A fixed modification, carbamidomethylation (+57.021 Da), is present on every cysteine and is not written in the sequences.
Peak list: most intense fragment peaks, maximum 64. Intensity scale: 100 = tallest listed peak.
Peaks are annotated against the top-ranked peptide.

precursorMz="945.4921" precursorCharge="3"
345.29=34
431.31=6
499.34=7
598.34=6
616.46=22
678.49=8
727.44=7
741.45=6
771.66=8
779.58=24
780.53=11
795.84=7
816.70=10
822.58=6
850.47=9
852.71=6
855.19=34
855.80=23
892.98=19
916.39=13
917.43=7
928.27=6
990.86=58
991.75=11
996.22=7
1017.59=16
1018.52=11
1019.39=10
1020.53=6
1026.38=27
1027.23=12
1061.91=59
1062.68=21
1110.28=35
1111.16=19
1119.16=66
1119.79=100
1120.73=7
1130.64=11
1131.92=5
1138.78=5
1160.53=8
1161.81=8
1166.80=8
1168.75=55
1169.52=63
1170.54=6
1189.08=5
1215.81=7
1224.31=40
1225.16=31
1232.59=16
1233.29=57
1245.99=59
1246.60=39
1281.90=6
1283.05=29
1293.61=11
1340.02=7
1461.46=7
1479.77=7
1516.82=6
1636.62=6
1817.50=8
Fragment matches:
345.29 y3
499.34 b5
616.46 y6
771.66 b14++
779.58 y7
780.53 y7 iso1
855.19 y22+++
892.98 y23+++
916.39 y8
917.43 y8 iso1
990.86 y16++
1017.59 y9
1018.52 y9 iso1
1026.38 y17++
1061.91 y18++
1110.28 b19++
1119.16 y19++
1130.64 y10
1138.78 b20++
1168.75 y20++
1232.59 y21++
1245.99 b22++
1293.61 y11
1479.77 y12
Sequence: SAIVQVDAAPFKQWYLTHYGVDIGR (confidence 99%)
Mods: none
Elemental formula: C132H196N34O36
Calculated monoisotopic mass: 2833.4551 Da
Precursor mass error: -0.2 ppm
Neutral mass: 2833.454 Da

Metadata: Organism(s): Oryza sativa. Tryptic digests of cultured rice cell proteins, optionally fractionated by SCX or IEF; nanoLC-MS/MS on an LTQ Orbitrap hybrid ion trap-orbitrap. Sample conditions: material: undifferentiated cultured cells; extract: tryptic digest. Digestion of the proteins employed trypsin. The measurements were made on LTQ Orbitrap. The fragment scans are low resolution (about ±0.5 m/z).